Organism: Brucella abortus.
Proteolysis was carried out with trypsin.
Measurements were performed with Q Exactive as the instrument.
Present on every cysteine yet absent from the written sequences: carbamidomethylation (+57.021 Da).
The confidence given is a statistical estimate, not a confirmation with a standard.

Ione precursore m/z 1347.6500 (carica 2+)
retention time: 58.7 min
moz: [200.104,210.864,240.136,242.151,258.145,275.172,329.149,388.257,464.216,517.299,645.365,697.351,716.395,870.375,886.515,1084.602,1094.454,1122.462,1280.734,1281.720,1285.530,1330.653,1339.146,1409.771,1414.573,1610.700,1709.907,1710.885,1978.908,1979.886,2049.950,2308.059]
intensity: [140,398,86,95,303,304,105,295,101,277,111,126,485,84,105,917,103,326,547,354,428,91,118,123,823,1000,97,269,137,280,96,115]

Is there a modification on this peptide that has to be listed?
Modifications to report: none.

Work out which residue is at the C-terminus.
K, lysine.

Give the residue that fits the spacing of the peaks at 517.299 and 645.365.
Spacing 128.066 -> glutamine (Q), residue mass 128.059.

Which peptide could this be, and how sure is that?
AQYTMQFDHYEPVPTAVAQEIQK (0.99)

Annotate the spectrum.
* 200.10 = b2
* 242.15 = int. IQ
* 258.15 = y2-NH3
* 275.17 = y2
* 329.15 = int. AQE
* 388.26 = y3
* 464.22 = b4
* 517.30 = y4
* 645.37 = y5
* 716.40 = y6
* 870.38 = b7
* 886.52 = y8
* 1084.60 = y10
* 1122.46 = b9
* 1280.73 = y12
* 1285.53 = b10
* 1339.15 = p-NH3^2
* 1409.77 = y13
* 1414.57 = b11
* 1610.70 = b13
* 1709.91 = y15
* 1978.91 = b17
* 2049.95 = b18

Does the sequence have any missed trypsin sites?
Missed cleavages: none.